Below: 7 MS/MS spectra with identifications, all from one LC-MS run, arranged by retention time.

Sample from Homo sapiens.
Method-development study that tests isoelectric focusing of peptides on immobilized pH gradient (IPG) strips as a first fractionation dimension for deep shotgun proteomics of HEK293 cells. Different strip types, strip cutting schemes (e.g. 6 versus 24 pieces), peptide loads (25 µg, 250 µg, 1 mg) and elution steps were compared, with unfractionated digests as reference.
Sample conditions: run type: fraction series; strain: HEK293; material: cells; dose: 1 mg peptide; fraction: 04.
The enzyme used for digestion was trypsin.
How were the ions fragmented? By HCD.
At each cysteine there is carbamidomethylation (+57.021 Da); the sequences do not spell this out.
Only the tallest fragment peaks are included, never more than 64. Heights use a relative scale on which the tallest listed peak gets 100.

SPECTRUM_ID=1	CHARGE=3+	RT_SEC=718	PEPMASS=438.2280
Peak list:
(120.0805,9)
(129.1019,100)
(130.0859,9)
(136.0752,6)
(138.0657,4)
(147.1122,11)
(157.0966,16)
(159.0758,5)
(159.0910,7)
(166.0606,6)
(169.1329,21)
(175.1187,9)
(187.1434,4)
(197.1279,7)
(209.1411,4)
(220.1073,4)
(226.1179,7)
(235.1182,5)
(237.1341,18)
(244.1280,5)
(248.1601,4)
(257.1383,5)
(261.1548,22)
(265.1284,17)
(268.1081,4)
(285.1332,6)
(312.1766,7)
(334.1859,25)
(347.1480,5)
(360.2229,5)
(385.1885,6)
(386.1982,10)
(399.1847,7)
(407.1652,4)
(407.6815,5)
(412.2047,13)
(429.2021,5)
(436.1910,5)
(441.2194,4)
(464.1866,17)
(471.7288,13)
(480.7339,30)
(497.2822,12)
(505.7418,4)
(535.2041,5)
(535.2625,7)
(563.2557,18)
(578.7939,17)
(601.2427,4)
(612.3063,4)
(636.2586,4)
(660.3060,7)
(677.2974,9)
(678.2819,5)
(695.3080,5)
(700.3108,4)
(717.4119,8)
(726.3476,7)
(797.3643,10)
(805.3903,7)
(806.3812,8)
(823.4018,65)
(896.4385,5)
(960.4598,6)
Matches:
1. [Carbamyl]-IPVHPNDHVNK, high
Mods: carbamylation on the N-terminus; From protein: Fumarate hydratase, mitochondrial (FH, P07954)
What each peak is: 129.1019 [a1], 130.0859 [y1-NH3], 147.1122 [y1], 157.0966 [b1], 169.1329 [internal PV-CO], 197.1279 [internal PV], 235.1182 [internal HP], 237.1341 [internal VH], 244.1280 [y2-NH3], 261.1548 [y2], 334.1859 [internal PVH], 360.2229 [y3], 386.1982 [y10³⁺], 412.2047 [y7²⁺], 464.1866 [internal HPND], 471.7288 [y8-H2O²⁺], 480.7339 [y8²⁺], 497.2822 [y4], 563.2557 [internal PNDHV], 578.7939 [y10²⁺], 612.3063 [y5], 660.3060 [internal PVHPND], 677.2974 [internal PNDHVN], 726.3476 [y6], 805.3903 [y7-H2O], 806.3812 [y7-NH3], 823.4018 [y7], 960.4598 [y8]

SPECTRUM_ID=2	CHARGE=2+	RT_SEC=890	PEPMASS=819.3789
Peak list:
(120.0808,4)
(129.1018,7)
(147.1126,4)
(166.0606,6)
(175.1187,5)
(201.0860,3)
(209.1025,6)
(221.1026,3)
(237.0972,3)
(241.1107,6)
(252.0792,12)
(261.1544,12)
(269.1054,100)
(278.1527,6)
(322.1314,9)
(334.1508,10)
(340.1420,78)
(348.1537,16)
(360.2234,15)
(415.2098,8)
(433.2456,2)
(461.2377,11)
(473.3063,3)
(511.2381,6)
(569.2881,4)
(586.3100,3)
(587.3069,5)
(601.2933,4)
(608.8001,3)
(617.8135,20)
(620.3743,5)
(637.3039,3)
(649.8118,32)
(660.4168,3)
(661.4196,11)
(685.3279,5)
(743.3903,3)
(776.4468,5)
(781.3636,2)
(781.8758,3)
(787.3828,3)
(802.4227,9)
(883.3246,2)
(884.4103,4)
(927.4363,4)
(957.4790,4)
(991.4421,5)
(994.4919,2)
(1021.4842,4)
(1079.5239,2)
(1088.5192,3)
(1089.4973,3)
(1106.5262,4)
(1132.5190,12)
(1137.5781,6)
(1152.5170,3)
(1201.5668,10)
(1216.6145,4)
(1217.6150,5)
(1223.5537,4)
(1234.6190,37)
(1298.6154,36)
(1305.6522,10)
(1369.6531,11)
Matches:
1. MHAPPINM[Oxidation]ESVHMK, high
Mods: oxidation on M8; From protein: Coatomer subunit delta (ARCN1, P48444)
What each peak is: 129.1018 [y1-H2O], 147.1126 [y1], 209.1025 [internal HA], 241.1107 [a2], 269.1054 [b2], 278.1527 [y2], 322.1314 [b3-H2O], 340.1420 [b3], 415.2098 [y3], 569.2881 [y10-CH4SO²⁺], 601.2933 [y10²⁺], 617.8135 [y11-CH4SO²⁺], 649.8118 [y11²⁺], 685.3279 [y12²⁺], 787.3828 [parent-CH4SO²⁺], 927.4363 [y8-CH4SO], 1201.5668 [y10], 1223.5537 [b11], 1234.6190 [y11-CH4SO], 1298.6154 [y11], 1305.6522 [y12-CH4SO], 1369.6531 [y12]

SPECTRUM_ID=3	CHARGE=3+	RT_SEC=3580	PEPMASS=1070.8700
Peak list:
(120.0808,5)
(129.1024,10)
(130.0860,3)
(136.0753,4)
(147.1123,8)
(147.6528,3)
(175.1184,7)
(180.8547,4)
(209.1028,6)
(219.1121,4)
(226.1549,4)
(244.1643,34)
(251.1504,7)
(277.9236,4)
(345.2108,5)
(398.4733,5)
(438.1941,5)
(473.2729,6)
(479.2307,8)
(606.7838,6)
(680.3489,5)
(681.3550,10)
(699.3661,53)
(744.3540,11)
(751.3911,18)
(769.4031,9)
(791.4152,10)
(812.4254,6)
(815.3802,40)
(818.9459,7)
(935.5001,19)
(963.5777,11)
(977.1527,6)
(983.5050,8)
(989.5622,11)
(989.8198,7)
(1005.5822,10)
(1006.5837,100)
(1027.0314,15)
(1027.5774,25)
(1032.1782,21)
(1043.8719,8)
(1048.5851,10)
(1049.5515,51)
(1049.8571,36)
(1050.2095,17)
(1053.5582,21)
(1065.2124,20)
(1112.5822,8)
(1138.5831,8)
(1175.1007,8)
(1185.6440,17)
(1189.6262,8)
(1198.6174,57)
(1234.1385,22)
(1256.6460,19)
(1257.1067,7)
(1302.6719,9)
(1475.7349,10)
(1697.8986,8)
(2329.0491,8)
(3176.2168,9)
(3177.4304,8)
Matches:
1. AFLM[Oxidation]QHAPANDYLVTSHIHLHVPEGATPK, high
Mods: oxidation on M4; From protein: Lon protease homolog, mitochondrial (LONP1, P36776)
What each peak is: 120.0808 [immonium F], 129.1024 [y1-H2O], 130.0860 [y1-NH3], 136.0753 [immonium Y], 147.1123 [y1], 209.1028 [internal HA], 219.1121 [b2], 226.1549 [y2-H2O], 244.1643 [y2], 251.1504 [internal HI], 345.2108 [y3], 473.2729 [y5], 479.2307 [b4], 606.7838 [b11²⁺], 680.3489 [b6-CH4SO], 681.3550 [y7-H2O], 699.3661 [y7], 744.3540 [b6], 751.3911 [b7-CH4SO], 812.4254 [y15²⁺], 815.3802 [b7], 935.5001 [y9], 1048.5851 [y10], 1065.2124 [parent-NH3³⁺], 1138.5831 [b20²⁺], 1185.6440 [y11], 1189.6262 [y22-H2O²⁺], 1198.6174 [y22²⁺], 1234.1385 [y23²⁺], 1256.6460 [b22²⁺], 1302.6719 [y24²⁺], 1475.7349 [b27-NH3²⁺]

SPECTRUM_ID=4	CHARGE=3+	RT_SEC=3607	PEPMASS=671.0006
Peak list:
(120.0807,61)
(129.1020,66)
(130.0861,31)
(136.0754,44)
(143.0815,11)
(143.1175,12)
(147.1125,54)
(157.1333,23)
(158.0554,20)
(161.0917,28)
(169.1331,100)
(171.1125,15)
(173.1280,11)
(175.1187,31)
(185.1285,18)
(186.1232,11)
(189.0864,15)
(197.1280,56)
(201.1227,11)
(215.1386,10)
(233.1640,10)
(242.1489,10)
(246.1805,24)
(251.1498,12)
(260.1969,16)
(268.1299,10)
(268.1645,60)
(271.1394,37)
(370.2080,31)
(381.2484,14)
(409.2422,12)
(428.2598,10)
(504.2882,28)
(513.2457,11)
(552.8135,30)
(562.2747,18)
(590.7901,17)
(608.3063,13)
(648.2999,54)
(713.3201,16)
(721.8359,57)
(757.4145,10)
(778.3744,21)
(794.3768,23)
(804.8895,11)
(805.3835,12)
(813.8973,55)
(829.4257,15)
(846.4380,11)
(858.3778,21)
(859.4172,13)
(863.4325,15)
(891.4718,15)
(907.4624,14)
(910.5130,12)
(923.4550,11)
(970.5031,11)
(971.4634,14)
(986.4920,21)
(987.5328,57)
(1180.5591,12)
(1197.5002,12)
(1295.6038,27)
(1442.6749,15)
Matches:
1. TSPVAIFN[Deamidated]GHQNSTFYVK, high
Mods: deamidation on N8; From protein: Denticleless protein homolog (DTL, Q9NZJ0)
What each peak is: 120.0807 [immonium F], 129.1020 [y1-H2O], 130.0861 [y1-NH3], 136.0754 [immonium Y], 143.1175 [internal VA-CO], 147.1125 [y1], 157.1333 [internal AI-CO], 161.0917 [a2], 169.1331 [internal PV-CO], 171.1125 [internal VA], 185.1285 [internal AI], 189.0864 [b2], 197.1280 [internal PV], 246.1805 [y2], 268.1299 [b3-H2O], 268.1645 [internal PVA], 381.2484 [internal PVAI], 409.2422 [y3], 562.2747 [y9²⁺], 590.7901 [y10²⁺], 608.3063 [y16³⁺], 648.2999 [y11²⁺], 713.3201 [y12-NH3²⁺], 721.8359 [y12²⁺], 778.3744 [y13²⁺], 804.8895 [y14-H2O²⁺], 805.3835 [y14-NH3²⁺], 813.8973 [y14²⁺], 863.4325 [y15²⁺], 986.4920 [y8], 1180.5591 [y10], 1295.6038 [y11], 1442.6749 [y12]

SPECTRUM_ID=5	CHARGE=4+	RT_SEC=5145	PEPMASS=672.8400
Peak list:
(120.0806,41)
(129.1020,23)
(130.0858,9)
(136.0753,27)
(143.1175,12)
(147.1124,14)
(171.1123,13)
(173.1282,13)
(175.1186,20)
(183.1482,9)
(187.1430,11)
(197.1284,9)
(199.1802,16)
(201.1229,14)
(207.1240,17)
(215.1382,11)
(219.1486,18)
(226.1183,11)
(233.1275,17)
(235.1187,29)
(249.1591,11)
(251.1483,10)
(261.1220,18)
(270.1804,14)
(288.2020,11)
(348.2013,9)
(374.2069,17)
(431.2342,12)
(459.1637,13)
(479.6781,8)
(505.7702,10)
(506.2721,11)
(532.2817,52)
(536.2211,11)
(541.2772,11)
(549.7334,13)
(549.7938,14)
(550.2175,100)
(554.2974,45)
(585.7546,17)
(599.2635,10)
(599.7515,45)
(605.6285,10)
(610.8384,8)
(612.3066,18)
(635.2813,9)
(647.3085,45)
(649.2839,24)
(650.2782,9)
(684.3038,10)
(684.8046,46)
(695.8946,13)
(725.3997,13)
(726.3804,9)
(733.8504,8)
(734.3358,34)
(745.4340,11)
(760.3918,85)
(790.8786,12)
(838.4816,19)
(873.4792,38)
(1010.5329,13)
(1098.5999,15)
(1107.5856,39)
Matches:
1. [Acetyl]-TCEEHQLCVVAVLPHILDTGAAGR, fairly high
Mods: acetylation on the N-terminus; From protein: Protein disulfide-isomerase A6 (PDIA6, Q15084)
What each peak is: 175.1186 [y1], 270.1804 [internal VVA], 348.2013 [internal LPH], 431.2342 [y5], 505.7702 [y10²⁺], 506.2721 [y10²⁺ iso1], 532.2817 [y6], 554.2974 [y11²⁺], 610.8384 [y12²⁺], 647.3085 [y7], 695.8946 [y14²⁺], 760.3918 [y8], 873.4792 [y9], 1010.5329 [y10], 1107.5856 [y11]

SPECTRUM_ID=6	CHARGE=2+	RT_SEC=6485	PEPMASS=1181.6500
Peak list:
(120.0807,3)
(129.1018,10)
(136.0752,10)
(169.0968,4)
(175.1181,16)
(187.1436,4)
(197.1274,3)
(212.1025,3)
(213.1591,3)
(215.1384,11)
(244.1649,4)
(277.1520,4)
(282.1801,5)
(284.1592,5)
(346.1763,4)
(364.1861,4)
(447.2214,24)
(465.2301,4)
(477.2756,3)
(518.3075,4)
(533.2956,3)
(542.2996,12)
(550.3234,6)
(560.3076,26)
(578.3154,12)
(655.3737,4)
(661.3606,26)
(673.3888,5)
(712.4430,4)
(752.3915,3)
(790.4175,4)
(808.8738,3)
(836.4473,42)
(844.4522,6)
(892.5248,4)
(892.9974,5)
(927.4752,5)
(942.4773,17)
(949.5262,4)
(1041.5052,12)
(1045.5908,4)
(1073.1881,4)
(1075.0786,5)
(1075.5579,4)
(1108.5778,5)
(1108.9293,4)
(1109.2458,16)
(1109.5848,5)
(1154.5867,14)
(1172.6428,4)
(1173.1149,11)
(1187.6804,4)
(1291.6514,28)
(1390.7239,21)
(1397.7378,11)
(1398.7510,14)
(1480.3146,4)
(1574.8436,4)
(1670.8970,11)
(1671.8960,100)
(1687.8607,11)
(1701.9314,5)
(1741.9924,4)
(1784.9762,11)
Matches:
1. TLSYLLPAIVHINHQ[Deamidated]PFLER, high
Mods: deamidation on Q15; From protein: Probable ATP-dependent RNA helicase DDX5 (DDX5, P17844)
What each peak is: 120.0807 [immonium F], 136.0752 [immonium Y], 169.0968 [internal PA], 175.1181 [y1], 187.1436 [a2], 197.1274 [b2-H2O], 213.1591 [internal IV], 215.1384 [b2], 277.1520 [internal YL], 282.1801 [internal LPA], 284.1592 [b3-H2O], 346.1763 [internal LSY-H2O], 364.1861 [internal LSY], 447.2214 [b4-H2O], 465.2301 [b4], 518.3075 [internal PAIVH], 550.3234 [a5], 560.3076 [b5-H2O], 578.3154 [b5], 661.3606 [y5], 673.3888 [b6-H2O], 790.4175 [y6], 836.4473 [y14²⁺], 892.9974 [y15²⁺], 927.4752 [y7], 949.5262 [y16²⁺], 1041.5052 [y8], 1154.5867 [y9], 1172.6428 [parent-H2O²⁺], 1173.1149 [parent-NH3²⁺], 1291.6514 [y10], 1390.7239 [y11], 1574.8436 [y13], 1671.8960 [y14], 1701.9314 [b15], 1784.9762 [y15]

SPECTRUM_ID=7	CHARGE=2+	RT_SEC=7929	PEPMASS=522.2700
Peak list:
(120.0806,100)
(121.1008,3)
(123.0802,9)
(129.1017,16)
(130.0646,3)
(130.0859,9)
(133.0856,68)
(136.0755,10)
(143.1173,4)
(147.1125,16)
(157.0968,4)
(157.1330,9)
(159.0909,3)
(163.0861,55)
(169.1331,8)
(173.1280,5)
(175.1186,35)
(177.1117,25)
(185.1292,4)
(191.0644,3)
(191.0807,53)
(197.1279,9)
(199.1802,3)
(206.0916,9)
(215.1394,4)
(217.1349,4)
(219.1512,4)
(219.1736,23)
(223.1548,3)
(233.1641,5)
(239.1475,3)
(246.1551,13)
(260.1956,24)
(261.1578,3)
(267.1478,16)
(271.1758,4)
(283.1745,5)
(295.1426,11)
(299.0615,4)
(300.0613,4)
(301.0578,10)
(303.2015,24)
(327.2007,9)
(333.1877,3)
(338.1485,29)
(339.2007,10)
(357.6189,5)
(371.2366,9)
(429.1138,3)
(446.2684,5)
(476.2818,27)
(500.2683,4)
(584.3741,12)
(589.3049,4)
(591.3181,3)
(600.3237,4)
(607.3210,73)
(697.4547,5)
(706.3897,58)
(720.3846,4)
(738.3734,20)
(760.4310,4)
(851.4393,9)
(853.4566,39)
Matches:
1. [Carbamyl]-FFVMTSLR, high
Mods: carbamylation on the N-terminus; From protein: Tricarboxylate transport protein, mitochondrial (SLC25A1, P53007)
What each peak is: 120.0806 [immonium F], 163.0861 [a1], 175.1186 [y1], 191.0807 [b1], 271.1758 [y2-NH3], 338.1485 [b2], 476.2818 [y4], 589.3049 [y5-H2O], 607.3210 [y5], 706.3897 [y6], 853.4566 [y7]